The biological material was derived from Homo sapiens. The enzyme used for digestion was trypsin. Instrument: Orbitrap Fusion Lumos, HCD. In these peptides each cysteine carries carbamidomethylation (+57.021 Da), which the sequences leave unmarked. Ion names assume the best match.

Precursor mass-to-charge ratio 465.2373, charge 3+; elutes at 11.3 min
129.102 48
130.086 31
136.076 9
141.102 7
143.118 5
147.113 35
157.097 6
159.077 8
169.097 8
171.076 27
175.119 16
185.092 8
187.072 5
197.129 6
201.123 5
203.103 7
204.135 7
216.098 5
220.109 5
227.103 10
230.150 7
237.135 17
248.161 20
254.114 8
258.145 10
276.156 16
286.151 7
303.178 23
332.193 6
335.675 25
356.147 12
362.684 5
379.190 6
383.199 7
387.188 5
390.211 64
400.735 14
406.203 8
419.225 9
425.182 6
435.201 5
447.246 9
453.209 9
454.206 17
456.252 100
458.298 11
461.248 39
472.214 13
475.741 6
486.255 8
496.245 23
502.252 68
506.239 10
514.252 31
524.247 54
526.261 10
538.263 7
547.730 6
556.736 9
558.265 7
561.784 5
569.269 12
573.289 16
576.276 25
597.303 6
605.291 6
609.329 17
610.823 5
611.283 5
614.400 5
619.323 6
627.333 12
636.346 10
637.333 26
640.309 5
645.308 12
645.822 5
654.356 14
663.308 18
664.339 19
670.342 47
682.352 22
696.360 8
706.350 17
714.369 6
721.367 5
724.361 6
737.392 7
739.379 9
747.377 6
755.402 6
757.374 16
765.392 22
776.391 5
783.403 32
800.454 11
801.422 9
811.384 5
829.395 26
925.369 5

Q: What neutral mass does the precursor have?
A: M = (m/z − 1.00728) × 3 = 1392.690 Da.

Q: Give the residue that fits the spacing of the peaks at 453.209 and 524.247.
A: Delta = 71.038; match: alanine (A) (residue mass 71.037).

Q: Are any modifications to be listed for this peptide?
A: No, none to report.

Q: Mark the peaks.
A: y1 at 147.113 | y2 at 276.156 | y3^2 at 203.103 | y4 at 502.252 | y5 at 573.289 | y6 at 670.342 | y6^2 at 335.675 | y7 at 757.374 | y7^2 at 379.190 | b2 at 237.135 | b4 at 453.209 | b5 at 524.247 | b6 at 637.333 | b7 at 724.361 | b7^2 at 362.684 | y1-H2O at 129.102 | y1-NH3 at 130.086 | y2-H2O at 258.145 | y3-H2O at 387.188 | b4-H2O at 435.201 | b5-H2O at 506.239 | b6-H2O at 619.323 | b7-H2O at 706.350 | b10-H2O^2 at 486.255 | internal PEE at 356.147

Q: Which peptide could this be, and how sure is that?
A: VHSEAISPAPEEK
Match confidence: 0.99

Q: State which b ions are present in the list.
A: b2, b4, b5, b6 and b7.

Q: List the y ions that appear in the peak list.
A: y1, y2, y3, y4, y5, y6 and y7.

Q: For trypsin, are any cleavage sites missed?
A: Count: 0.